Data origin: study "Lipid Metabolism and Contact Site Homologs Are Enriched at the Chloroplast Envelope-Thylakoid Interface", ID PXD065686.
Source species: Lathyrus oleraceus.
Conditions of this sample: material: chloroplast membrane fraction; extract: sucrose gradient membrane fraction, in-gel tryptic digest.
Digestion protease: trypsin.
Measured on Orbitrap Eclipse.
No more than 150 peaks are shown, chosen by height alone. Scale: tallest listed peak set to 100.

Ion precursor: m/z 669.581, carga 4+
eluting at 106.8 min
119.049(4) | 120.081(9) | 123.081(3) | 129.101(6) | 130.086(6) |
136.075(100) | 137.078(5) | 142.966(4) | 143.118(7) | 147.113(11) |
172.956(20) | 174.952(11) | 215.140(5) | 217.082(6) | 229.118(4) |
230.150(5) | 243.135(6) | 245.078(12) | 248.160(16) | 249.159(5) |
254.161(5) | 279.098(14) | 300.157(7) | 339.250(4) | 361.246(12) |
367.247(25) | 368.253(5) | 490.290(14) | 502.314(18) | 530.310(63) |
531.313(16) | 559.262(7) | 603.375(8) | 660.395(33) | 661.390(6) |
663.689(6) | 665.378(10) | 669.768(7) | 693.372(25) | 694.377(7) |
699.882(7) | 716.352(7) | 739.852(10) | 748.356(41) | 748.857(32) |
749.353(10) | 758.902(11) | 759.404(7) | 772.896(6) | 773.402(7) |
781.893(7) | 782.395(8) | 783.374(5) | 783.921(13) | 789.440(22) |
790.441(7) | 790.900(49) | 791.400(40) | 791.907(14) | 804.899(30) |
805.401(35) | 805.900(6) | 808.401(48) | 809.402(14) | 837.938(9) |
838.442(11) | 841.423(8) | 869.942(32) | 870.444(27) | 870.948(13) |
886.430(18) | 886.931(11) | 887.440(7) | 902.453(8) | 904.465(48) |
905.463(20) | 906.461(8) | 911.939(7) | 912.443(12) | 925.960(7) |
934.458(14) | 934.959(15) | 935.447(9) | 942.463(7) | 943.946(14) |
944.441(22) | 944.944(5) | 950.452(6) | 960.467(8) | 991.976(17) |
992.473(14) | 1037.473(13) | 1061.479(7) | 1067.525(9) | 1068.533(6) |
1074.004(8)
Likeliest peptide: RPIYYDEGTRPM[Oxidation]LYDEGLEITK (prob. 99%)
PTMs: oxidation on M12
Calculated monoisotopic mass: 2674.2949 Da
Matched intensity: 84%
Bonds covered: 18 of 21
Protein match: Uncharacterized protein (KIW84_024496, A0A9D5B7S8)
Protein positions: 110-131
Observed mass: 2674.295 Da
Residues whose order the peaks leave open: R1-P2, R10-M12
Assigned peaks:
147.113 y(1)
248.160 y(2)
361.246 y(3)
490.290 y(4)
603.375 y(5)
660.395 y(6)
789.440 y(7)
904.465 y(8)
1067.525 y(9)
790.900 y(13) 2+
841.423 y(14) 2+
869.942 y(15) 2+
934.458 y(16) 2+
991.976 y(17) 2+
254.161 b(2)
367.247 b(3)
530.310 b(4)
693.372 b(5)
808.401 b(6)
748.356 b(12) 2+
804.899 b(13) 2+
886.430 b(14) 2+
943.946 b(15) 2+
129.101 y(1)-H2O
130.086 y(1)-NH3
230.150 y(2)-H2O
758.902 y(13)-CH4SO 2+
781.893 y(13)-H2O 2+
782.395 y(13)-NH3 2+
837.938 y(15)-CH4SO 2+
925.960 y(16)-NH3 2+
739.852 b(12)-NH3 2+
339.250 a(3)
502.314 a(4)
665.378 a(5)
215.140 IT internal
217.082 DE-CO internal
243.135 LE internal
245.078 DE internal
279.098 YD internal
300.157 EGL internal
136.075 immonium Y
137.078 immonium Y isotope
368.253 b(3) isotope
531.313 b(4) isotope
694.377 b(5) isotope
748.857 b(12) 2+ isotope
749.353 b(12) 2+ 2nd isotope
759.404 y(13)-CH4SO 2+ isotope
790.441 y(7) isotope
791.400 y(13) 2+ isotope
791.907 y(13) 2+ 2nd isotope
805.401 b(13) 2+ isotope
805.900 b(13) 2+ 2nd isotope
809.402 b(6) isotope
838.442 y(15)-CH4SO 2+ isotope
870.444 y(15) 2+ isotope
870.948 y(15) 2+ 2nd isotope
886.931 b(14) 2+ isotope
887.440 b(14) 2+ 2nd isotope
905.463 y(8) isotope
906.461 y(8) 2nd isotope
934.959 y(16) 2+ isotope
944.441 b(15) 2+ isotope
944.944 b(15) 2+ 2nd isotope
992.473 y(17) 2+ isotope
1068.533 y(9) isotope